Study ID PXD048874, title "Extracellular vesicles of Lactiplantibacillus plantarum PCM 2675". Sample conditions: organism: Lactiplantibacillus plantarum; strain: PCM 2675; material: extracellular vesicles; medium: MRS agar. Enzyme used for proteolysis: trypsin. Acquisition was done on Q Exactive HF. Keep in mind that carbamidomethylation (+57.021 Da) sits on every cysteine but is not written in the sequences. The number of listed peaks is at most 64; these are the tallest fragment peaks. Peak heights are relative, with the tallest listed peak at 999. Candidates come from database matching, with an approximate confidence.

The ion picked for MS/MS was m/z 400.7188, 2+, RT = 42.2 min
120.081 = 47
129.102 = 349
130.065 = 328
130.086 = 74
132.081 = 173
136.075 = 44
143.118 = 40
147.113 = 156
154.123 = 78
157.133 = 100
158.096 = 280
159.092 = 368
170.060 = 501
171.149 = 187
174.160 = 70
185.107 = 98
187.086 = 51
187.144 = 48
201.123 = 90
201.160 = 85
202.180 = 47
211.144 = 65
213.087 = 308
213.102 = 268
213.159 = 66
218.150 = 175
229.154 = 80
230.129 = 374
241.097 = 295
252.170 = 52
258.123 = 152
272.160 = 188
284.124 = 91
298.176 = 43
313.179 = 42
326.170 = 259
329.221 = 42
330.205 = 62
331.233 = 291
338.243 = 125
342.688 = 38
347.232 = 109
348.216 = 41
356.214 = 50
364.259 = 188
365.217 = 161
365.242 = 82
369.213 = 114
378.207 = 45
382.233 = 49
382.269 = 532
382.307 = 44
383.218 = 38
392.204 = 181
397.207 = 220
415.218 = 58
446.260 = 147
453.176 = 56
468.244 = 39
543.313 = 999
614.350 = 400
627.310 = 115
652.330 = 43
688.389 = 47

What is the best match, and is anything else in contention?
1. WAPDIAK 99%

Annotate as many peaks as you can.
129.102 y1-H2O | 130.086 y1-NH3 | 147.113 y1 | 159.092 imm. W | 201.123 y2-NH3 | 218.150 y2 | 230.129 a2 | 258.123 b2 | 272.160 y5^2 | 284.124 internal APD | 326.170 internal PDI | 331.233 y3 | 392.204 precursor-NH3^2 | 397.207 internal APDI | 446.260 y4 | 543.313 y5 | 614.350 y6

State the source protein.
D-lactate dehydrogenase (P26298, Lactiplantibacillus pentosus), residues 135 to 141 (other genes whose proteins hold it: 2).

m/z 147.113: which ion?
The m/z 147.113 peak is y1, meaning the last residue (K), charge 1+.

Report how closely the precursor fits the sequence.
Theory gives m/z 400.7187; the error is then +0.3 ppm.

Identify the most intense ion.
m/z 543.313: y5, the last 5 residues (PDIAK), charge 1+.